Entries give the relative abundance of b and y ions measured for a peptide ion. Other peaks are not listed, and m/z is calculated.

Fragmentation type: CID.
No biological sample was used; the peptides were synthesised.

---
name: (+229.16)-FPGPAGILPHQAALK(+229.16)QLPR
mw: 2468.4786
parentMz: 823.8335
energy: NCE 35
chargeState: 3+
x: [272.172, 377.239, 474.291, 492.332, 513.314, 527.850, 531.313, 563.369, 608.856, 627.398, 628.366, 672.885, 695.928, 699.403, 708.404, 743.922, 756.424, 800.464, 800.996, 857.538, 869.508, 870.572, 886.049, 921.567, 970.094, 979.093, 982.592, 983.656, 998.604, 1043.122, 1047.131, 1054.693, 1099.664, 1125.731, 1148.191, 1216.704, 1253.789, 1390.848, 1487.901, 1600.985]
intensity: [200, 1700, 200, 200, 300, 100, 400, 100, 600, 400, 200, 300, 700, 400, 400, 2700, 900, 300, 1500, 300, 900, 600, 600, 200, 1100, 200, 1999, 1300, 600, 400, 9999, 500, 500, 900, 700, 300, 600, 200, 1300, 200]
label: ["y2", "b1", "b2", "y6 2+", "y4", "y7 2+", "b3", "y8 2+", "b10 2+", "y9 2+", "b4", "b11 2+", "y10 2+", "b5", "b12 2+", "b13 2+", "b6", "b14 2+", "y12 2+", "y13 2+", "b7", "y5", "y14 2+", "y15 2+", "y16 2+", "b15 2+", "b8", "y6", "y17 2+", "b16 2+", "y18 2+", "y7", "b17 2+", "y8", "b18 2+", "b10", "y9", "y10", "y11", "y12"]

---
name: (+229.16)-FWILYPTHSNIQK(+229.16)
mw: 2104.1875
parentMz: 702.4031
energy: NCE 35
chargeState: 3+
x: [309.213, 376.276, 377.239, 409.750, 478.280, 504.334, 528.804, 563.318, 577.330, 617.418, 644.358, 658.862, 676.402, 687.874, 715.404, 731.461, 744.896, 771.946, 789.486, 801.438, 818.493, 864.985, 865.467, 952.549, 955.552, 1049.602, 1056.600, 1150.650, 1153.653, 1287.709, 1316.716]
intensity: [100, 5400, 2099, 100, 3501, 7499, 500, 1600, 6000, 5000, 3300, 4499, 4499, 7402, 800, 5600, 5898, 500, 7797, 7900, 8700, 1800, 4099, 9999, 1000, 200, 900, 2700, 1300, 300, 100]
label: ["y3 2+", "y1", "b1", "y5 2+", "y6 2+", "y2", "y7 2+", "b2", "y8 2+", "y3", "b8 2+", "y9 2+", "b3", "b9 2+", "y10 2+", "y4", "b10 2+", "y11 2+", "b4", "b11 2+", "y5", "y12 2+", "b12 2+", "b5", "y6", "b6", "y7", "b7", "y8", "b8", "y9"]

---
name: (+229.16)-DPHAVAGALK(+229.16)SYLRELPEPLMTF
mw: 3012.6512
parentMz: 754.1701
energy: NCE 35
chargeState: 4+
x: [267.134, 325.677, 345.197, 398.174, 410.729, 608.311, 646.716, 689.730, 713.069, 727.425, 802.790, 834.407, 835.141, 872.835, 890.494, 891.519, 916.515, 950.198, 1090.633, 1097.611, 1133.129, 1203.681]
intensity: [500, 200, 1700, 100, 200, 700, 200, 300, 4899, 4799, 7900, 600, 1800, 9999, 3100, 1800, 9701, 3701, 200, 200, 200, 100]
label: ["y2", "b4 2+", "b1", "y3", "b6 2+", "y5", "b14 3+", "b15 3+", "y16 3+", "b16 3+", "b18 3+", "y7", "b19 3+", "b20 3+", "y22 3+", "b13 2+", "b21 3+", "b22 3+", "b16 2+", "y17 2+", "y18 2+", "b18 2+"]

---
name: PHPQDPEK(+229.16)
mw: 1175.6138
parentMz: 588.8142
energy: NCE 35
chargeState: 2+
x: [230.619, 235.119, 359.203, 376.276, 401.180, 460.230, 471.758, 540.288, 602.371, 717.398, 801.353, 942.509]
intensity: [435, 3913, 435, 2610, 217, 652, 7172, 1522, 6088, 1087, 217, 9999]
label: ["b4 2+", "b2", "y4 2+", "y1", "b7 2+", "b4", "y6 2+", "y7 2+", "y3", "y4", "b7", "y6"]

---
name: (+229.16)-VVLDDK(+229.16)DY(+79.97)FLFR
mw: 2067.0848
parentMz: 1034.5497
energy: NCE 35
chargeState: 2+
x: [322.187, 329.239, 428.307, 435.271, 541.391, 582.340, 622.369, 649.331, 656.418, 706.844, 764.358, 771.445, 817.418, 820.900, 825.370, 870.434, 873.960, 940.396, 947.494, 1128.703, 1243.730, 1297.654, 1412.681, 1486.760, 1527.708, 1633.828, 1640.792, 1739.861, 1746.912, 1893.980]
intensity: [200, 1400, 1300, 100, 1300, 700, 1100, 900, 8900, 1100, 1300, 9501, 500, 1100, 9999, 2500, 2099, 3200, 4499, 1500, 7201, 7997, 6801, 600, 1000, 200, 1000, 500, 400, 900]
label: ["y2", "b1", "b2", "y3", "b3", "y4", "b7 2+", "y7 2+", "b4", "y8 2+", "y9 2+", "b5", "b9 2+", "y10 2+", "y5", "y11 2+", "b10 2+", "y6", "b11 2+", "b6", "b7", "y7", "y8", "b8", "y9", "b9", "y10", "y11", "b10", "b11"]

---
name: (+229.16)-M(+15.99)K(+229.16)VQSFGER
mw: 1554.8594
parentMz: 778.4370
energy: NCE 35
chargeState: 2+
x: [361.183, 377.206, 411.709, 508.251, 524.815, 590.338, 595.283, 598.349, 626.860, 691.381, 723.342, 734.464, 822.410, 833.532, 961.591, 1048.623, 1179.668, 1195.691, 1381.755]
intensity: [1153, 1153, 1153, 3076, 1153, 3076, 6152, 1153, 769, 2307, 3462, 5385, 4231, 2307, 2307, 1153, 3462, 1538, 9999]
label: ["y3", "b1", "y7 2+", "y4", "b5 2+", "y8 2+", "y5", "b6 2+", "b7 2+", "b8 2+", "y6", "b2", "y7", "b3", "b4", "b5", "y8", "b6", "b8"]

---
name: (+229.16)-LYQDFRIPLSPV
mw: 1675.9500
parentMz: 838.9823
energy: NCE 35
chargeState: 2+
x: [302.171, 343.254, 506.318, 512.308, 526.790, 583.332, 625.392, 631.858, 634.376, 688.400, 731.916, 749.403, 780.443, 781.493, 896.472, 928.561, 1043.588, 1052.573, 1165.657, 1171.647, 1334.710, 1375.794, 1462.826]
intensity: [200, 800, 600, 400, 700, 400, 200, 200, 500, 600, 1400, 9999, 500, 400, 300, 8900, 500, 600, 800, 500, 1300, 300, 600]
label: ["y3", "b1", "b2", "y5", "b6 2+", "b7 2+", "y6", "b8 2+", "b3", "b9 2+", "b10 2+", "b4", "b11 2+", "y7", "b5", "y8", "y9", "b6", "b7", "y10", "y11", "b9", "b10"]

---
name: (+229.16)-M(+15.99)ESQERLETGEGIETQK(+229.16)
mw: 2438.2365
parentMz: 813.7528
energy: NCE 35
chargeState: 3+
x: [376.276, 377.206, 452.769, 503.745, 504.334, 506.248, 517.290, 545.801, 560.287, 593.280, 596.325, 605.382, 624.808, 660.846, 675.332, 703.843, 717.388, 721.339, 734.425, 795.438, 796.875, 847.509, 850.381, 853.417, 859.960, 904.530, 917.938, 923.989, 967.505, 968.462, 1006.482, 1032.026, 1033.573, 1090.594, 1119.567, 1191.642, 1248.609, 1320.684, 1433.769]
intensity: [3571, 714, 143, 1000, 2715, 1428, 286, 143, 571, 5859, 428, 7714, 4143, 286, 714, 286, 571, 571, 6713, 4143, 1999, 1000, 1428, 2715, 1142, 9999, 5571, 1285, 9286, 2715, 143, 5571, 2856, 1857, 286, 3286, 286, 571, 857]
label: ["y1", "b1", "y6 2+", "b6 2+", "y2", "b2", "y7 2+", "y8 2+", "b7 2+", "b3", "y9 2+", "y3", "b8 2+", "y10 2+", "b9 2+", "b10 2+", "y11 2+", "b4", "y4", "y12 2+", "b12 2+", "y5", "b5", "b13 2+", "y13 2+", "y6", "b14 2+", "y14 2+", "y15 2+", "b15 2+", "b6", "y16 2+", "y7", "y8", "b7", "y9", "b8", "y10", "y11"]

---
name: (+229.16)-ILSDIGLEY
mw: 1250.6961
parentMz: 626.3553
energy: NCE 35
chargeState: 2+
x: [182.081, 311.124, 424.208, 456.338, 481.229, 594.313, 658.397, 771.481, 828.503, 941.587, 1070.630]
intensity: [257, 2564, 257, 769, 1026, 513, 1026, 4871, 6411, 9999, 2564]
label: ["y1", "y2", "y3", "b2", "y4", "y5", "b4", "b5", "b6", "b7", "b8"]

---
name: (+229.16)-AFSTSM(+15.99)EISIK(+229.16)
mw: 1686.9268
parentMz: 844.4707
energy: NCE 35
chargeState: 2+
x: [301.207, 376.276, 448.276, 489.360, 526.797, 535.308, 576.392, 577.320, 620.836, 636.355, 689.476, 694.371, 723.387, 818.518, 870.423, 965.554, 999.465, 1052.586, 1112.550, 1153.634, 1199.582, 1240.666, 1312.666, 1387.734]
intensity: [3200, 9999, 3701, 3300, 200, 3401, 9799, 1800, 100, 3100, 5898, 200, 2900, 3401, 1000, 1100, 3601, 1800, 4099, 1300, 2199, 2600, 1700, 1899]
label: ["b1", "y1", "b2", "y2", "y7 2+", "b3", "y3", "y8 2+", "y9 2+", "b4", "y4", "y10 2+", "b5", "y5", "b6", "y6", "b7", "y7", "b8", "y8", "b9", "y9", "b10", "y10"]

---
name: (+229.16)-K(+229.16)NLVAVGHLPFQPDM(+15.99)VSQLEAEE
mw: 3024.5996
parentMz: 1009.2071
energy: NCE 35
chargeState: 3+
x: [407.781, 457.315, 477.183, 492.834, 542.368, 570.879, 587.428, 590.267, 639.408, 701.471, 718.325, 744.477, 805.357, 814.555, 818.011, 882.040, 904.426, 913.624, 930.567, 943.435, 971.946, 984.661, 988.080, 1061.598, 1083.729, 1111.132, 1140.750, 1154.648, 1163.075, 1218.677, 1220.097, 1263.541, 1275.219, 1277.809, 1339.741, 1375.259, 1390.893, 1391.599, 1439.781, 1635.721]
intensity: [200, 500, 200, 600, 700, 600, 100, 200, 2500, 200, 200, 200, 700, 400, 2300, 9999, 600, 700, 500, 200, 400, 600, 4699, 1500, 400, 4799, 500, 1000, 300, 2800, 900, 1800, 2300, 300, 1700, 1300, 800, 700, 100, 600]
label: ["b3 2+", "b4 2+", "y4", "b5 2+", "b6 2+", "b7 2+", "b1", "y5", "b8 2+", "b2", "y6", "b10 2+", "y7", "b3", "b11 2+", "b12 2+", "y8", "b4", "b13 2+", "y16 2+", "y17 2+", "b5", "b14 2+", "b15 2+", "b6", "b16 2+", "b7", "b17 2+", "y21 2+", "b18 2+", "y22 2+", "y11", "b19 2+", "b8", "b20 2+", "b21 2+", "b9", "y12", "b22 2+", "y14"]